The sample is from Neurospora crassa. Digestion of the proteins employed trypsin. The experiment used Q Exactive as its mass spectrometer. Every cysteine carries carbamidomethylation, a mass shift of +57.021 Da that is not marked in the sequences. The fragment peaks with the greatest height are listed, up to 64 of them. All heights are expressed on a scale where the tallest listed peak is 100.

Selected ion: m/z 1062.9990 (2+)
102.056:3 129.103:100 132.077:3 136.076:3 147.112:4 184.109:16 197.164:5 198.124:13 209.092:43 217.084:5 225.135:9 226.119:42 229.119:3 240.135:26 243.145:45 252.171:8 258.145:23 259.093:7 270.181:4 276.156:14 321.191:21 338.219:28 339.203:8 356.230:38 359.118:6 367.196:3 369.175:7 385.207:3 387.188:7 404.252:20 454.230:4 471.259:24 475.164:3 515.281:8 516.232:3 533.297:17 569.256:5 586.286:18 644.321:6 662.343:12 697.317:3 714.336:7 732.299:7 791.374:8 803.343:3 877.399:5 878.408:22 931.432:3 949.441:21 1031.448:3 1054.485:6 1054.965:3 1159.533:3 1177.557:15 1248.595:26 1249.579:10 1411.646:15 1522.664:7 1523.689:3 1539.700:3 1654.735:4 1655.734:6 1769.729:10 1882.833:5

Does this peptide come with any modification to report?
Modifications to report: none.

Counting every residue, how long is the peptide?
18 amino acid residues.

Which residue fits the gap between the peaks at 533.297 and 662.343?
Between the peaks lies a gap of 129.046, matching glutamate (E), for which the residue mass is 129.043.

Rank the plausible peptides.
NKLDDQYADLASEEEKEK
Reliability: almost certain, 99%

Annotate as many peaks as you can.
147.11 y_1, 276.16 y_2, 404.25 y_3, 533.30 y_4, 662.34 y_5, 791.37 y_6, 878.41 y_7, 949.44 y_8, 1177.56 y_10, 1248.60 y_11, 1411.65 y_12, 1539.70 y_13, 1654.74 y_14, 1882.83 y_16, 243.15 b_2, 356.23 b_3, 471.26 b_4, 586.29 b_5, 714.34 b_6, 877.40 b_7, 129.10 y_1-H2O, 258.15 y_2-H2O, 515.28 y_4-H2O, 644.32 y_5-H2O, 1522.66 y_13-NH3, 225.14 b_2-H2O, 226.12 b_2-NH3, 338.22 b_3-H2O, 339.20 b_3-NH3, 454.23 b_4-NH3, 569.26 b_5-NH3, 697.32 b_6-NH3, 931.43 b_8-NH3, 1159.53 b_10-NH3, 1054.49 precursor-NH3++, 229.12 LD internal, 259.09 EE internal, 359.12 DDQ internal, 369.18 EEK-H2O internal, 387.19 EEK internal, 475.16 SEEE internal, 516.23 EEEK internal, 102.06 immonium E, 136.08 immonium Y, 1655.73 y_14 13C

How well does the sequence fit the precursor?
Theory gives m/z 1063.0002; the error is then -1.1 ppm.

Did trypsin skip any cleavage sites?
Yes, 2: after K2 and K16.

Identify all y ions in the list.
y1, y2, y3, y4, y5, y6, y7, y8, y10, y11, y12, y13, y14 and y16.

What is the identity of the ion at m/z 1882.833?
Assignment for m/z 1882.833: y_16, i.e. the last 16 residues (LDDQYADLASEEEKEK), charge 1+.